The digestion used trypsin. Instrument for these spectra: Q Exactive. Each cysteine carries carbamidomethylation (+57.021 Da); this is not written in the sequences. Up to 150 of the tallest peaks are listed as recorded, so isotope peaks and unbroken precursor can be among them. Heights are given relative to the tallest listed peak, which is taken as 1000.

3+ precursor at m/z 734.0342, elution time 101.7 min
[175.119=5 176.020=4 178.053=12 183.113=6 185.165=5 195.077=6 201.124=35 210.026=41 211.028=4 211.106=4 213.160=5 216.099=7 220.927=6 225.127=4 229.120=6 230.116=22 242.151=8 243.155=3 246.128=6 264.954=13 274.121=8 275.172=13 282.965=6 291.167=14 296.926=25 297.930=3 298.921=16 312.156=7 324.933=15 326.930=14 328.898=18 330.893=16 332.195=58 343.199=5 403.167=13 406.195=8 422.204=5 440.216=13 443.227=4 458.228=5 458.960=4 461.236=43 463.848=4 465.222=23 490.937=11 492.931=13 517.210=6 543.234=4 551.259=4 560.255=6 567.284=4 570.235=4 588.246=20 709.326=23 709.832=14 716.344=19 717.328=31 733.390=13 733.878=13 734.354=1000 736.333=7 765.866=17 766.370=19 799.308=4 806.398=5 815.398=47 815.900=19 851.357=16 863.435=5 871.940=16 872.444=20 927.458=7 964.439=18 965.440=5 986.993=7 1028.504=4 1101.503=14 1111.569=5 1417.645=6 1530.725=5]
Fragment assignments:
- y3 +SGK, 291.17
- y4 +D, 406.20
- y7 +GSW, 736.33
- y8 +D, 851.36
- y9 +L, 964.44
- y10 +H, 1101.50
- y10++, 551.26
- y13 +STQ, 1417.65
- y13++, 709.33
- y14 +L, 1530.73
- y14++, 765.87
- y15++ +V, 815.40
- y16++ +I, 871.94
- b2 +EV, 229.12
- b4 +TQ, 458.23
- y15-H2O++, 806.40
- y16-NH3++, 863.44
- y17-NH3++, 927.46
- b2-H2O, 211.11
- b3-H2O, 312.16
- b4-H2O, 440.22
- a2, 201.12
- internal TQI, 343.20
- y13++ isotope, 709.83
- y14++ isotope, 766.37
- y15++ isotope, 815.90
- y16++ isotope, 872.44
- y9 isotope, 965.44
Putative IDs:
1) EVTQIVLSTQHLDGSWDSGK: 99%
Calculated monoisotopic mass: 2199.0808 Da | Bond coverage: 11 of 19 | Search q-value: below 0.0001 | Observed mass: 2199.081 Da | Residues whose order the peaks leave open: E1-V2, T3-Q4, S8-Q10, G14-W16, S18-K20